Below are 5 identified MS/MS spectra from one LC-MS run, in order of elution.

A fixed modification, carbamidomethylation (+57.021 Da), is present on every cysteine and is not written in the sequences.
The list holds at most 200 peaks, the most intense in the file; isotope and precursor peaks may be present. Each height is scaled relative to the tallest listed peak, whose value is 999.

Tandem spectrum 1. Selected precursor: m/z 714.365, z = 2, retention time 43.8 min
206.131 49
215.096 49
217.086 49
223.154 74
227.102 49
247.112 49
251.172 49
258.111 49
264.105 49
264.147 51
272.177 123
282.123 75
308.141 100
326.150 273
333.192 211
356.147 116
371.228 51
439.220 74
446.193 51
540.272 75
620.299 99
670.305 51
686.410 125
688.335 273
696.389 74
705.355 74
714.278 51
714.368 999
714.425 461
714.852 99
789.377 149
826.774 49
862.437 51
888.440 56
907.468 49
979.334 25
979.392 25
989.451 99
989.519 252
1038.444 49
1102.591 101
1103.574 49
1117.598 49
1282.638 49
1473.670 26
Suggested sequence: STHLTVTPEEWK
Probability: 0.90
Calculated monoisotopic mass: 1426.7092 Da
Identified fragments: 326.150 b3+, 688.335 y5+, 333.192 y2+, 789.377 y6+, 356.147 int. PEE, 1102.591 y9+, 308.141 b3-H2O+, 540.272 b5+, 705.355 p-H2O++, 888.440 y7+

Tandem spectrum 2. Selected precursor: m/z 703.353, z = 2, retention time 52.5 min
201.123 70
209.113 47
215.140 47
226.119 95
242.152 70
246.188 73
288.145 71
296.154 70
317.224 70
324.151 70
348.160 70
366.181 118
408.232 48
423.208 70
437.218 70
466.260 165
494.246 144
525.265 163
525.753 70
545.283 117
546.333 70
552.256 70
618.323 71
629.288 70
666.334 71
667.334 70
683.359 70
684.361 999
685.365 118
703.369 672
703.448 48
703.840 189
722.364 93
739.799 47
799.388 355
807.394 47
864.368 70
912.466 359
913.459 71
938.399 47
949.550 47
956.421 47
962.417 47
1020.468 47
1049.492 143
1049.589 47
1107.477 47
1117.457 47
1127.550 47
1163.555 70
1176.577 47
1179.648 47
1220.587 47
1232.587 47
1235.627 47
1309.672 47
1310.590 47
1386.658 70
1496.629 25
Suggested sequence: VAWHIDPFGHAR
Probability: 0.90
Calculated monoisotopic mass: 1404.7051 Da
Identified fragments: 684.361 y6+, 912.466 y8+, 799.388 y7+, 466.260 a4+, 525.265 y9++, 494.246 b4+, 366.181 int. HID, 685.365 y6+ iso1, 722.364 b6+, 423.208 y4-NH3+, 552.256 int. WHID, 1235.627 y10+

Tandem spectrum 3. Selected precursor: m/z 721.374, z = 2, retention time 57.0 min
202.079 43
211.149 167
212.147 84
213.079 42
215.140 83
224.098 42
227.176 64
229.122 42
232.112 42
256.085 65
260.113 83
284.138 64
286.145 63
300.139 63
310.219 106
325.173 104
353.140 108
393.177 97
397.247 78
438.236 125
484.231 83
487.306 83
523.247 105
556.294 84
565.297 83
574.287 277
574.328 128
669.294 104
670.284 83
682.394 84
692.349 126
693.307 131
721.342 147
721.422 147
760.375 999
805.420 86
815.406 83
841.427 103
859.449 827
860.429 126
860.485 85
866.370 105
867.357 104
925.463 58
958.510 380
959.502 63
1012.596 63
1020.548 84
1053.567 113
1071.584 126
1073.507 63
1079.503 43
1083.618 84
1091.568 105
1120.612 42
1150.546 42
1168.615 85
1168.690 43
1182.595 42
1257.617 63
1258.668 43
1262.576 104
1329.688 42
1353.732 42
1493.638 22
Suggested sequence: EGSPLVVWGSGTPR
Probability: 0.90
Calculated monoisotopic mass: 1440.7361 Da
Identified fragments: 760.375 y7+, 859.449 y8+, 958.510 y9+, 574.287 y6+, 1071.584 y10+, 1053.567 y10-H2O+, 353.140 b4-H2O+, 841.427 y8-H2O+, 1168.615 y11+, 556.294 y6-H2O+, 484.231 b5+, 565.297 b6-H2O+, 925.463 b9+, 202.079 int. GSG

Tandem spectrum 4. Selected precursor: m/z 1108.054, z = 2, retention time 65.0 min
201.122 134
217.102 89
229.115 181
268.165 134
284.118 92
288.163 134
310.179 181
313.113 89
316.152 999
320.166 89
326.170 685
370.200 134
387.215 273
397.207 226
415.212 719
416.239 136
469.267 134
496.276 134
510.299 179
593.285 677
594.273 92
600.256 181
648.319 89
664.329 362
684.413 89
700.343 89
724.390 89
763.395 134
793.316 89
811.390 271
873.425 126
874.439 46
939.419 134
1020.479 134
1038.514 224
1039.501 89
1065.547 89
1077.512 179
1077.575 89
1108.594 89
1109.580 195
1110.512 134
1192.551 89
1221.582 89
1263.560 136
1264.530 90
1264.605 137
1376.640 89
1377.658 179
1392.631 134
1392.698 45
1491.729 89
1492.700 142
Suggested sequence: SVEVVPIDIADGEQVAPADYK
Probability: 0.90
Calculated monoisotopic mass: 2214.1056 Da
Identified fragments: 316.152 b3+, 415.212 b4+, 326.170 int. PID, 593.285 y5+, 664.329 y6+, 397.207 b4-H2O+, 310.179 y2+, 1077.512 y10+, 1263.560 y12+, 268.165 int. VAP, 496.276 b5-H2O+, 763.395 y7+, 1020.479 y9+, 1192.551 y11+, 1376.640 y13+, 874.439 y8-NH3+

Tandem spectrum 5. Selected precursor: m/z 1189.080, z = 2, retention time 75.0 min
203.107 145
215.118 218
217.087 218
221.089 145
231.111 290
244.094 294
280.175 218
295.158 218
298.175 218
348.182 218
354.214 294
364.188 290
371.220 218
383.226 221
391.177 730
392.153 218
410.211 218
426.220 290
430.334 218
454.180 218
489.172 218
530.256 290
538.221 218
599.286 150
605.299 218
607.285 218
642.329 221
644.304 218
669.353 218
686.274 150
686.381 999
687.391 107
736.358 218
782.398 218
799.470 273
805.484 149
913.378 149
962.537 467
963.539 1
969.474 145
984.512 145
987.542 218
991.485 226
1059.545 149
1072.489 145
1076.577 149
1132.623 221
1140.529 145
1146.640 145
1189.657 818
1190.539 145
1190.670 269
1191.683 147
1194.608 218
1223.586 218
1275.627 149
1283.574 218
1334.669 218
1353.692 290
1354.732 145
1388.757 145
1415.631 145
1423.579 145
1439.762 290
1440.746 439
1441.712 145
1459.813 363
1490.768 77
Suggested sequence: NEFFLTGESYGGIYIPTLAER
Probability: 0.90
Calculated monoisotopic mass: 2376.1638 Da | Species: Oncorhynchus mykiss
Identified fragments: 686.381 y6+, 962.537 y8+, 244.094 b2+, 1439.762 y13+, 799.470 y7+, 383.226 int. PTLA, 1132.623 y10+, 538.221 b4+, 669.353 y6-NH3+, 1415.631 b13+, 687.391 y6+ iso1, 963.539 y8+ iso1

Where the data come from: Sample species: Oncorhynchus mykiss. Recorded for this sample: material: posterior intestinal mucosa; treatment: Yersinia ruckeri biotype 2 (A7959-11) bath exposure; time: 3 days post exposure; extract: FASP tryptic digest. The peptides result from digestion with trypsin. Data were collected on TripleTOF 5600.